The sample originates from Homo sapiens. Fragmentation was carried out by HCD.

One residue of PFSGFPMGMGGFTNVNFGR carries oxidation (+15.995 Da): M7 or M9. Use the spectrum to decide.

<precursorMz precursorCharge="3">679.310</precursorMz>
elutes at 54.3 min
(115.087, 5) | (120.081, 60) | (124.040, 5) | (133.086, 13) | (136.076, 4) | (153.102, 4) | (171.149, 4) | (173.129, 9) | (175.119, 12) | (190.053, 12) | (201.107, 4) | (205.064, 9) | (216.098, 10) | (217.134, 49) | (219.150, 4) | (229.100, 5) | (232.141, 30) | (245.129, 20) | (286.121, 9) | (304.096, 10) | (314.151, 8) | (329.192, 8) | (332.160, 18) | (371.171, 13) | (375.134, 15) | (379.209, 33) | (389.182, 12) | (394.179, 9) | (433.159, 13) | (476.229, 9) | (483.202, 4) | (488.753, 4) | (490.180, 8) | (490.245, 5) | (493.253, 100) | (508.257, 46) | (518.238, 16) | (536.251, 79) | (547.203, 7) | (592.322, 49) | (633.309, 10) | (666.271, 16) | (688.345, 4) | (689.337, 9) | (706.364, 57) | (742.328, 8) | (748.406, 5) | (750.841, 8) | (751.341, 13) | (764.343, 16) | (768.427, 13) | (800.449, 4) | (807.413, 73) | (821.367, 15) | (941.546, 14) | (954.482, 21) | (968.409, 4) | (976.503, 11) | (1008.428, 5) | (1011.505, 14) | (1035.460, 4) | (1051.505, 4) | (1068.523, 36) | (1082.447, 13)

The modification is on M9: PFSGFPMGM[+15.9949]GGFTNVNFGR. The ions b7 at 764.343 and b8 at 821.367 fit M9 and not M7.

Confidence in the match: 98%
Fragment matches:
mz,ion
493.25,y4
536.25,b5
807.41,y7
120.08,Imm-F
706.36,y6
592.32,y5
217.13,a2
508.26,a5
1068.52,y10
379.21,y3
232.14,y2
954.48,y8
245.13,b2
332.16,b3
518.24,b5-H2O
764.34,b7
821.37,b8
1011.51,y9
751.34,y14 2+ 13C
371.17,b4-H2O
1082.45,b11
433.16,int. PMGM[+15.9949]
175.12,y1
389.18,b4
633.31,b6
216.10,int. TN
476.23,y4-NH3
286.12,int. PMG
689.34,y6-NH3
205.06,int. GM[+15.9949]
742.33,y14-NH3 2+
750.84,y14 2+
314.15,b3-H2O
490.18,int. PMGM[+15.9949]G
547.20,int. PMGM[+15.9949]GG
229.10,int. PM
201.11,int. PM-CO
1051.51,y10-NH3
968.41,b9